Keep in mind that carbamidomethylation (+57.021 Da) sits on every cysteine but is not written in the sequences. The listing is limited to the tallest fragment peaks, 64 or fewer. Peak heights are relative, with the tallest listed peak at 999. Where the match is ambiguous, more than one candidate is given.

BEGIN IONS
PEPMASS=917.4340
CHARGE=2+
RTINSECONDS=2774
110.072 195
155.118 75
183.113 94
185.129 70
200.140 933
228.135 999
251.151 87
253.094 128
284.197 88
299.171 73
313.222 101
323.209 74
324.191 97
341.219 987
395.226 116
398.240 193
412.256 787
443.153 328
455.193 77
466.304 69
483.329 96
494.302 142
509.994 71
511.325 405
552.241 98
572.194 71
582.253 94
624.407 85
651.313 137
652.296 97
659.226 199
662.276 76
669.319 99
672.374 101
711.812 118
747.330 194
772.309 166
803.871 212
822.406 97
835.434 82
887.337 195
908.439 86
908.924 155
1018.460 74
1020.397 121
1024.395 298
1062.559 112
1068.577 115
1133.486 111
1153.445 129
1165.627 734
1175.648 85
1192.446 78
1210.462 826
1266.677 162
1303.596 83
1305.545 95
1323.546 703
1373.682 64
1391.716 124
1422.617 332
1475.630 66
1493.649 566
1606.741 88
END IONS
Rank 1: NLIAVLGEHDLSEHDGD
How sure: 0.99
PTMs: none | Theoretical neutral mass: 1832.8541 Da | Explained intensity: 78% | Backbone bonds with an ion: 13 of 16 | Protein match: Coagulation factor VII (F7, P08709) | Order taken from the database: N1-L2, H14-D15, G16-D17
Ions assigned: 110.07 (imm H) | 185.13 (int. IA) | 200.14 (a2) | 228.14 (b2) | 253.09 (int. HD) | 284.20 (int. IAV) | 313.22 (a3) | 323.21 (b3-H2O) | 324.19 (b3-NH3) | 341.22 (b3) | 395.23 (b4-NH3) | 412.26 (b4) | 443.15 (y4) | 483.33 (a5) | 494.30 (b5-NH3) | 511.33 (b5) | 572.19 (y5) | 624.41 (b6) | 659.23 (y6) | 662.28 (y12(2+)) | 711.81 (y13(2+)) | 747.33 (y14(2+)) | 772.31 (y7) | 803.87 (y15(2+)) | 822.41 (b15(2+)) | 887.34 (y8) | 908.92 (prec-NH3(2+)) | 1024.40 (y9) | 1062.56 (b10) | 1153.45 (y10) | 1175.65 (b11) | 1192.45 (y11-H2O) | 1210.46 (y11) | 1305.55 (y12-H2O) | 1323.55 (y12) | 1391.72 (b13) | 1422.62 (y13) | 1475.63 (y14-H2O) | 1493.65 (y14) | 1606.74 (y15)

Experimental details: The sample is from Homo sapiens. Fragmentation by HCD.